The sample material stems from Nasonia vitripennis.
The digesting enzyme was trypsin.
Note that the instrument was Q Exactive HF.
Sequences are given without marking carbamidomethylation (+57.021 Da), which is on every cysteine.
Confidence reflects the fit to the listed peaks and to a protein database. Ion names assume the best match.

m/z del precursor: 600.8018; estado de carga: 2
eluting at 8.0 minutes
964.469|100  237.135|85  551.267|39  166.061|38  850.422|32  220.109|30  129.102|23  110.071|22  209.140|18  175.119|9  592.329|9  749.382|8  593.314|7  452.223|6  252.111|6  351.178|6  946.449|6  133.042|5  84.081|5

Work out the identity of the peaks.
175.119 (y1+), 749.382 (y7+), 850.422 (y8+), 964.469 (y9+), 551.267 (y10++), 237.135 (b2+), 351.178 (b3+), 452.223 (b4+), 946.449 (y9-H2O+), 209.140 (a2+), 252.111 (internal HN), 110.071 (immonium H)

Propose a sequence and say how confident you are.
VHNTSSAETVR, probability 0.99

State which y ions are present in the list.
y1, y7, y8, y9 and y10.

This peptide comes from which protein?
DDB1- and CUL4-associated factor 1 (A0A7M7H9N5), residues 699 to 709 (not unique: other genes encoding it, 2).